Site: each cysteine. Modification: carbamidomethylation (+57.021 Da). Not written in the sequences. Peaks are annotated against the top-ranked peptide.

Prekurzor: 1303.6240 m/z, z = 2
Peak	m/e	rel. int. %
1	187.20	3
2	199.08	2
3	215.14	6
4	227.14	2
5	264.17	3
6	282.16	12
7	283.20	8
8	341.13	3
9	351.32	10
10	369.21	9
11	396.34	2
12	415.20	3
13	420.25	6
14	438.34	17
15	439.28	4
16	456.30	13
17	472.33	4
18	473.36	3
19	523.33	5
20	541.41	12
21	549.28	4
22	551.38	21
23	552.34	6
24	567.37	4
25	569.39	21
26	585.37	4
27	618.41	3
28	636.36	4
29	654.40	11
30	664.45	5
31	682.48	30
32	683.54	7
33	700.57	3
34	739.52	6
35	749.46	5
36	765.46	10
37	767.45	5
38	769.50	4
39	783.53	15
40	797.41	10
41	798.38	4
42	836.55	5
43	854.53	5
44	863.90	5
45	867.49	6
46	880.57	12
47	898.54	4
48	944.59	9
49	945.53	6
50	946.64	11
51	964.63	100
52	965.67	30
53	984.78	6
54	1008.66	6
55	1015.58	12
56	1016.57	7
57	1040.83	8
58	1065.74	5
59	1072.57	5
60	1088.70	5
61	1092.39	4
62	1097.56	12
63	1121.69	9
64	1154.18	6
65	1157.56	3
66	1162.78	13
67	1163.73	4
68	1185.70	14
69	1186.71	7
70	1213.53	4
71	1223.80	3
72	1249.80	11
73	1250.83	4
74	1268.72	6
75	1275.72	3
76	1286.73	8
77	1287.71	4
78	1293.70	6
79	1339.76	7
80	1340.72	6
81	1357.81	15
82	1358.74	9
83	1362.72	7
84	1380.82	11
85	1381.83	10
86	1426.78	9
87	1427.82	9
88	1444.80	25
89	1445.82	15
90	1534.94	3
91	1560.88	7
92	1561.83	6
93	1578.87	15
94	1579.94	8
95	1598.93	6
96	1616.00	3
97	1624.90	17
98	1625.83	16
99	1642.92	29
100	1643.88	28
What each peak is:
m/z 396.34: y3+
m/z 683.54: y6+
m/z 867.49: y8+
m/z 964.63: y9+
m/z 1065.74: y10+
m/z 1162.78: y11+
m/z 1249.80: y12+
m/z 1534.94: y15+
m/z 797.41: b8+
m/z 944.59: b9+
m/z 1015.58: b10+
m/z 1072.57: b11+
m/z 1185.70: b12+
m/z 1286.73: b13+
m/z 1357.81: b14+
m/z 1444.80: b15+
m/z 1642.92: b17+
m/z 946.64: y9-H2O+
m/z 1268.72: b13-H2O+
m/z 1339.76: b14-H2O+
m/z 1426.78: b15-H2O+
m/z 1624.90: b17-H2O+
m/z 769.50: a8+
m/z 798.38: b8+ isotope
m/z 945.53: b9+ isotope
m/z 965.67: y9+ isotope
m/z 1016.57: b10+ isotope
m/z 1163.73: y11+ isotope
m/z 1186.71: b12+ isotope
m/z 1250.83: y12+ isotope
m/z 1287.71: b13+ isotope
m/z 1358.74: b14+ isotope
m/z 1445.82: b15+ isotope
m/z 1643.88: b17+ isotope
Interpretation: SNSSGNLHM(ox)AGLTASPTPPSSSIITY
Chance of being right: 0.99
Could also be: none
Calculated mass: 2605.2330 Da
Share of listed intensity explained: 48%
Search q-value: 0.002
Species: Homo sapiens
Residues the ladder does not order: S1-H8, P19-S20, S21-I23, I24-Y26

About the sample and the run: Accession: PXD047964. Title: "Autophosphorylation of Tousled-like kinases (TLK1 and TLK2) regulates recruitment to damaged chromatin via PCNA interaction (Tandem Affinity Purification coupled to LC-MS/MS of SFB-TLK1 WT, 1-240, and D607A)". Organism: Homo sapiens. Recorded for this sample: strain: HEK293T; material: cells; treatment: tandem affinity purification with SFB-TLK1 bait; extract: streptavidin and S-protein affinity purified complexes. Digestion enzyme: trypsin. Acquisition instrument: Orbitrap Fusion Lumos. The fragment scans are low resolution (about ±0.5 m/z).